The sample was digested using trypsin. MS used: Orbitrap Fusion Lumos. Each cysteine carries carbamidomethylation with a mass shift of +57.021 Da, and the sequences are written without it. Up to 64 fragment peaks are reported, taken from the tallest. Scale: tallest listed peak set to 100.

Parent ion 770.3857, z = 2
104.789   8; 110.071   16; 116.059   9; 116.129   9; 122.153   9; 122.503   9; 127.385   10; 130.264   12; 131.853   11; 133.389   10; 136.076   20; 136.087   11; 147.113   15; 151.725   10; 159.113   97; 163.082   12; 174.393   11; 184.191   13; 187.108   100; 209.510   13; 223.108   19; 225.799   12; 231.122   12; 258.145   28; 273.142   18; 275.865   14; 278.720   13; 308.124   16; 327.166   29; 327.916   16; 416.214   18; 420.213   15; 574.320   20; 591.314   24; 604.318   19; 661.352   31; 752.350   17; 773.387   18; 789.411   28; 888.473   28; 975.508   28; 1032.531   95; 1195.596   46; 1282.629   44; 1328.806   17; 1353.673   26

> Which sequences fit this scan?
SVASYGSVQSANLEK
Reliability: almost certain

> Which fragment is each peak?
187.108 (b2), 159.113 (a2), 1032.531 (y10), 1195.596 (y11), 1282.629 (y12), 661.352 (y6), 327.166 (b4-H2O), 975.508 (y9), 888.473 (y8), 258.145 (b3), 789.411 (y7), 1353.673 (y13), 136.076 (Y immonium), 574.320 (y5), 308.124 (int(SYG)), 147.113 (y1)

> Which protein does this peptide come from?
Flagellar motor protein MotA (CLI71_08340, A0A2A6EE59), residues 167 to 181 (other genes whose proteins hold it: 13).

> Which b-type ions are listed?
b2 and b3.

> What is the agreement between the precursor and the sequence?
Theoretical m/z = 770.3861, thus error = -0.5 ppm.

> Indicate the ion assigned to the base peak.
m/z 187.108 is identified as b2, representing the first 2 residues (SV), charge 1+.